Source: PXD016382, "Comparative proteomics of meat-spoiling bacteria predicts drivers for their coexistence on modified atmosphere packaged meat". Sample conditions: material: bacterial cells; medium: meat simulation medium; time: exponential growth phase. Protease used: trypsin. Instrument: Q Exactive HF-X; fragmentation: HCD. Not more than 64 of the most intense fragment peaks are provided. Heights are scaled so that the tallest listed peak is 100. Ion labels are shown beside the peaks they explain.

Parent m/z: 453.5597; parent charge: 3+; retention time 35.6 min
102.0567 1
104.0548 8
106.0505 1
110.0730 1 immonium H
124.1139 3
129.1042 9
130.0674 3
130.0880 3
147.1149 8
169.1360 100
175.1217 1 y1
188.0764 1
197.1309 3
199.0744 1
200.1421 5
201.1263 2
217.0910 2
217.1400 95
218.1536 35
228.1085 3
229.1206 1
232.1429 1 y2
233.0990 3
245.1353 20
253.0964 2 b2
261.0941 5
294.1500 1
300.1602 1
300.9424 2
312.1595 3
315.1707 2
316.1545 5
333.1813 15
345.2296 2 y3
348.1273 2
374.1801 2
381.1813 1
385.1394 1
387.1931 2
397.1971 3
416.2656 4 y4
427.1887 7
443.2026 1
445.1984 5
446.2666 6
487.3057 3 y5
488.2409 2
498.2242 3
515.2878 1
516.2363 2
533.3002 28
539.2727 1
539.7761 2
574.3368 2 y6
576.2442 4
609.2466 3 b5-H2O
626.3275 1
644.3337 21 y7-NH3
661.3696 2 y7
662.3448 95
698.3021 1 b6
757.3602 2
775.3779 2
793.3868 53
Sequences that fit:
1) HDTWSASSAALGR 0.90
Chemical formula: C57H87N19O20 | Theoretical neutral mass: 1357.6375 Da | Precursor mass error: +14.5 ppm | Explained intensity: 7% | Cleavages seen: 8 of 12 | Precursor neutral mass: 1357.657 Da
Probable co-eluting peptide: LMESLDAK, 2+, precursor 453.74. Ions: y1 147.1149, y2 218.1536, b2 245.1353, y3 333.1813, b3 374.1801, y4 446.2666, y5 533.3002, y6 662.3448, y7 793.3868